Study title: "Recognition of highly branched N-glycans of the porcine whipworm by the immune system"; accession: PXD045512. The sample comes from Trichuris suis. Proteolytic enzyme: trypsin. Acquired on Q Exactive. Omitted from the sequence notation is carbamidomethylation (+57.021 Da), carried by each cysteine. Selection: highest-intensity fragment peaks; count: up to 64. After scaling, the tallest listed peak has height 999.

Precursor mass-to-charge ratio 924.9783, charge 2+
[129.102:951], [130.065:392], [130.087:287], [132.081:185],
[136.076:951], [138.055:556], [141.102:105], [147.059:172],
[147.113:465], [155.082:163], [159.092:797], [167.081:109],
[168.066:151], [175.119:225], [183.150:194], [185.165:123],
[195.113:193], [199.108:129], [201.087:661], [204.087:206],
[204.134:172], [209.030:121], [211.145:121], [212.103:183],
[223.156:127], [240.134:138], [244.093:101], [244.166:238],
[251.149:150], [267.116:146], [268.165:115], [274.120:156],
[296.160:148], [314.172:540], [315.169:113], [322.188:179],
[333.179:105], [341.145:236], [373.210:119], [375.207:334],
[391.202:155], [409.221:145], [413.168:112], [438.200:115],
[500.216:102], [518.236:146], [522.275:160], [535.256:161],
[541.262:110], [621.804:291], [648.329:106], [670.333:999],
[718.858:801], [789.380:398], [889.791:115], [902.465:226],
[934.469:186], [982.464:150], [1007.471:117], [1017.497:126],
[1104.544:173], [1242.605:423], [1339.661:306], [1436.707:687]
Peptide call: EALVPPPQDLPLMDEGK, probability 99%
Modifications: none
Monoisotopic mass: 1847.9339 Da
Error: +4.4 ppm
Intensity explained: 51%
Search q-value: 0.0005
From protein: Calponin family repeat-containing domain protein (M513_02474, A0A085MHV1)
Location: 183-199
Taxon: Trichuris suis
Measured neutral mass: 1847.942 Da
Order not shown by the fragments: E1-A2, P7-Q8, P11-D14
Ions assigned: 129.102 y1-H2O+, 130.087 y1-NH3+, 147.113 y1+, 183.150 internal LP-CO, 195.113 internal PP, 201.087 b2+, 204.134 y2+, 211.145 internal LP, 244.093 internal QD, 296.160 b3-H2O+, 314.172 b3+, 315.169 y3-H2O+, 333.179 y3+, 341.145 internal PQD, 438.200 internal PPQD, 621.804 y11++, 670.333 y12++, 718.858 y13++, 789.380 y7+, 902.465 y8+, 1017.497 y9+, 1242.605 y11+, 1339.661 y12+, 1436.707 y13+